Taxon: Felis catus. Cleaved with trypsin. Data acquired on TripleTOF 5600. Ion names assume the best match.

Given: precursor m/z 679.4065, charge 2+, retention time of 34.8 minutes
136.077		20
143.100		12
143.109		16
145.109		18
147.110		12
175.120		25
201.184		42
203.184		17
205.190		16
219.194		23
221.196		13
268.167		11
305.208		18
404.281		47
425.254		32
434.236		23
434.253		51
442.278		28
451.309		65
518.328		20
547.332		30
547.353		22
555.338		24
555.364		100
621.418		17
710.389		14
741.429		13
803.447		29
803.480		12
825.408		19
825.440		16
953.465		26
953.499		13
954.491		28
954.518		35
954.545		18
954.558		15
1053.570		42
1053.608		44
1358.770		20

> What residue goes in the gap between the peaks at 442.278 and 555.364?
The gap amounts to 113.086; the matching residue is leucine or isoleucine (L/I) at residue mass 113.084.

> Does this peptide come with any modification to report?
Yes, namely an iTRAQ 8-plex tag on the N-terminus.

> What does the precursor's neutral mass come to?
By the relation M = (m/z − 1.00728) × 2, M is 1356.798 Da.

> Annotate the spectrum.
175.120 [y1], 442.278 [y4], 555.364 [y5], 741.429 [y7], 954.545 [y9], 404.281 [b1], 518.328 [b2], 803.447 [b5], 425.254 [y4-NH3], 1053.608 [b8-NH3], 268.167 [internal LPG]

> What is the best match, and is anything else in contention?
[iTRAQ8plex]-VNVADLPGLR
Certainty: 0.99

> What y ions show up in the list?
y1, y4, y5, y7 and y9.